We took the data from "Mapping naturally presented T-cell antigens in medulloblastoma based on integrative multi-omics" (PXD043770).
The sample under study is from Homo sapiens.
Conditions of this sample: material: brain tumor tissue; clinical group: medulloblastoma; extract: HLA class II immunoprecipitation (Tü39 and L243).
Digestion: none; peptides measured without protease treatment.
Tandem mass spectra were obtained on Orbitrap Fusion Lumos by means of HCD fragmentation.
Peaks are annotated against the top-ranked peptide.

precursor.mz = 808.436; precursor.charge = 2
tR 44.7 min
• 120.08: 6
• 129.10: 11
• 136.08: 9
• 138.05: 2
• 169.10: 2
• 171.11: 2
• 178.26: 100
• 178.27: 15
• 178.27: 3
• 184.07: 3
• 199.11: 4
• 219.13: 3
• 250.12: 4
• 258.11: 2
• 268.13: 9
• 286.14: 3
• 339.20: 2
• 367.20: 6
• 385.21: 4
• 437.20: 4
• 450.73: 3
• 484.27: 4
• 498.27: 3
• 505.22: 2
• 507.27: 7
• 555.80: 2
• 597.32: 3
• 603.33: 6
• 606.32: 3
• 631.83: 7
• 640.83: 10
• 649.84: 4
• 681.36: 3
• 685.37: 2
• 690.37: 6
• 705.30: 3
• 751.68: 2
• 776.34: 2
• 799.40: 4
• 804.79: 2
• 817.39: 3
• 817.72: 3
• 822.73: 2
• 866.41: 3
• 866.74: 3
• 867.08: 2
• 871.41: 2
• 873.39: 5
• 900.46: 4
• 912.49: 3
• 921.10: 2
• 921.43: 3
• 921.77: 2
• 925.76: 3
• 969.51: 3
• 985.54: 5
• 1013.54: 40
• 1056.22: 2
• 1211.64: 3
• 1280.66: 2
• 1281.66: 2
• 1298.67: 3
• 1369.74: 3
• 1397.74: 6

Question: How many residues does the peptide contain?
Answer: 16 residues in total.

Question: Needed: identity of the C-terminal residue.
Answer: T (threonine).

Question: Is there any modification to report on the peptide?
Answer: Negative.

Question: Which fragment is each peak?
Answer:
| m/z | ion |
|---|---|
| 171.11 | a2 |
| 199.11 | b2 |
| 219.13 | y2 |
| 268.13 | int. PTS-18 |
| 286.14 | int. PTS |
| 385.21 | int. PTSV |
| 450.73 | b9(2+) |
| 484.27 | int. PTSVV |
| 498.27 | b10-18(2+) |
| 507.27 | b10(2+) |
| 555.80 | b11(2+) |
| 597.32 | b12-18(2+) |
| 603.33 | y6 |
| 606.32 | b12(2+) |
| 640.83 | b13-18(2+) |
| 649.84 | b13(2+) |
| 690.37 | b14-18(2+) |
| 799.40 | b8 |
| 900.46 | b9 |
| 985.54 | a10 |
| 1013.54 | b10 |
| 1211.64 | b12 |
| 1280.66 | b13-18 |
| 1281.66 | b13-18 isotope |
| 1298.67 | b13 |
| 1369.74 | a14 |
| 1397.74 | b14 |

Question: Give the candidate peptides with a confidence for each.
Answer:
1. TPASSRAQTLPTSVVT [90%]
2. TPSASRAQTLPTSVVT [5%]
Two adjacent residues could be the other way round.

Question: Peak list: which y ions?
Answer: y2 and y6.